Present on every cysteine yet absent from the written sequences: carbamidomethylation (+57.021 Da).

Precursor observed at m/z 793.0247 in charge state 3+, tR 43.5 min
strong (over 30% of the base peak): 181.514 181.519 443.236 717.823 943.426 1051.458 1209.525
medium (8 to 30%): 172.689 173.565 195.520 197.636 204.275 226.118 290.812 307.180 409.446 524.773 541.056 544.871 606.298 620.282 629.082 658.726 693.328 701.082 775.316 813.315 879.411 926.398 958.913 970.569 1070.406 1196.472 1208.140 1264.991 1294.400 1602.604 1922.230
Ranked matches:
1. QDATHGGYLPQSAGDWSYGPGGR - highly likely, 90%
Formula: C103H145N31O35 | Calculated mass: 2376.0519 Da | Error: +0.1 ppm | Share of listed intensity explained: 45% | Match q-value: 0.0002 | Organism: Chlamydomonas reinhardtii
Peak labels:
ion	m/z
y5	443.236
y6	606.298
y7	693.328
y8	879.411
y10	1051.458
y12	1209.525
y14 2+	717.823
b9	943.426
b8-NH3	813.315
b9-NH3	926.398
b18-H2O 2+	958.913
int. PQ	226.118

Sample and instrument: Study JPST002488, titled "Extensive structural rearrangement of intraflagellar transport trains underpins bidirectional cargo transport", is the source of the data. The sample under study is from Chlamydomonas reinhardtii. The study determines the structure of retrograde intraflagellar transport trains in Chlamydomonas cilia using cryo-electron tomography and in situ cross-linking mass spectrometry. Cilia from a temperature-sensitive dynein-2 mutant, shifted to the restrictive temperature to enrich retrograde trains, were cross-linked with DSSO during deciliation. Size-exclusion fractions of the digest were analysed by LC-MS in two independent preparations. The sample: strain: CC-4422 (dhc1b-3, mt+); genotype: dhc1b-3 temperature-sensitive dynein-2 heavy chain mutant; material: cilia; treatment: 34 °C for 10 hours, in situ DSSO cross-linking; medium: Tris-acetate-phosphate (TAP); extract: DSSO cross-linked peptides, size exclusion chromatography fraction; fraction: SEC C4. Proteolytic enzyme: trypsin. MS instrument: Orbitrap Eclipse.